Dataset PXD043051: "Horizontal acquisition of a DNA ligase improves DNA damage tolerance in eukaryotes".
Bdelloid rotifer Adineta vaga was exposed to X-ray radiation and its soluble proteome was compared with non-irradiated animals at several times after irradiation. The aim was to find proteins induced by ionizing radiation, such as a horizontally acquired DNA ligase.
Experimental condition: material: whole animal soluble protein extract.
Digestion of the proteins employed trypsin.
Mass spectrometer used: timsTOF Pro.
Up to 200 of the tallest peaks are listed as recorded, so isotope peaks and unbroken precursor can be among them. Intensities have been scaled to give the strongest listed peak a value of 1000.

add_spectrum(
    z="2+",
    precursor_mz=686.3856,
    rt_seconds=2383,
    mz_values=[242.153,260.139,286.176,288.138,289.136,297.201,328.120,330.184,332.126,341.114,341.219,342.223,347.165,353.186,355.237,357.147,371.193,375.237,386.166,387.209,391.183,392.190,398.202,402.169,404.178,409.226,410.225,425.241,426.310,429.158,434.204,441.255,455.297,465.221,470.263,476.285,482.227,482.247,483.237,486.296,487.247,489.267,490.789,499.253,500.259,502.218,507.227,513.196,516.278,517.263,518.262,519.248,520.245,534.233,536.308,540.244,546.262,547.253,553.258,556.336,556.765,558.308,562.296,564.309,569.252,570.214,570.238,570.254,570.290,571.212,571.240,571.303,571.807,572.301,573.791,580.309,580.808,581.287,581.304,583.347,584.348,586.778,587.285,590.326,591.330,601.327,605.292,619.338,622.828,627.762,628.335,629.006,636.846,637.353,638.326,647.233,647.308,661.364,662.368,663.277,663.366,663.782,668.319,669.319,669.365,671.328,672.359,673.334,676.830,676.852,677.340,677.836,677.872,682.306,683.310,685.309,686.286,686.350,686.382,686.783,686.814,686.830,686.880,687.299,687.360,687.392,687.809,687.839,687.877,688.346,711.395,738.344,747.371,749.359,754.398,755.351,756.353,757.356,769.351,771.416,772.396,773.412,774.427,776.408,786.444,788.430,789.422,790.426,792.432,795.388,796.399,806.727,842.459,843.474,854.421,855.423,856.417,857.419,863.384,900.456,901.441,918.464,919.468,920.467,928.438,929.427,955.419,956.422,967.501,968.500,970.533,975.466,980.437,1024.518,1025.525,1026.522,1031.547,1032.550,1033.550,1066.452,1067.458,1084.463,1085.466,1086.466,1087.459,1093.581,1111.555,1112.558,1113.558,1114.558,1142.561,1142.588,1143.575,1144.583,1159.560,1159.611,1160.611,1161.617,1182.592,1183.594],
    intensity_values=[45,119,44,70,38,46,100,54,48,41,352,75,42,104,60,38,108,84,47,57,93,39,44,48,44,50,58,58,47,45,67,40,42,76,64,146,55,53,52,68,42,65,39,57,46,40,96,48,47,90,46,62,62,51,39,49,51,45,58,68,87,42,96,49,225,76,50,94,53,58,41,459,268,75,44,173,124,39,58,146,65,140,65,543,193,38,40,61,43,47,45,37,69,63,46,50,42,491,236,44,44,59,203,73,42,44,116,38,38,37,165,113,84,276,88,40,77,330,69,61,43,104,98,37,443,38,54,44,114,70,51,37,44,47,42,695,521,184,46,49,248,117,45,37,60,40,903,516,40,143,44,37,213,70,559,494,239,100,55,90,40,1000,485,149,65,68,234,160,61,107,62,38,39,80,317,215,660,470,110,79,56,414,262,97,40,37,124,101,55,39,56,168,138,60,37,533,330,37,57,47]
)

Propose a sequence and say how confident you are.
VIQLEQANTSLR
Confidence in the match: very high

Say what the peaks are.
918.46 = y8; 789.42 = y7; 1031.55 = y9; 590.33 = y5; 1159.61 = y10; 790.43 = y7 isotope; 661.36 = y6; 919.47 = y8 isotope; 1032.55 = y9 isotope; 571.30 = y10-H2O(2+); 341.22 = b3; 1160.61 = y10 isotope; 571.81 = y10-H2O(2+) isotope; 772.40 = y7-NH3; 662.37 = y6 isotope; 591.33 = y5 isotope; 580.31 = y10(2+); 1142.59 = y10-NH3; 920.47 = y8 2nd isotope; 583.35 = b5; 476.29 = y4; 580.81 = y10(2+) isotope; 1033.55 = y9 2nd isotope; 371.19 = int. QLE; 900.46 = y8-H2O; 677.87 = parent-NH3(2+); 375.24 = y3; 342.22 = b3 isotope; 636.85 = y11(2+); 686.38 = parent(2+); 584.35 = b5 isotope; 637.35 = y11(2+) isotope; 355.24 = int. IQL; 581.30 = y10(2+) 2nd isotope; 499.25 = int. QLEQ; 711.40 = b6; 771.42 = y7-H2O; 516.28 = y9(2+); 628.34 = y11-NH3(2+); 663.37 = y6 2nd isotope; 901.44 = y8-NH3; 1161.62 = y10 2nd isotope

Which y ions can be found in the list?
y3, y4, y5, y6, y7, y8, y9, y10 and y11.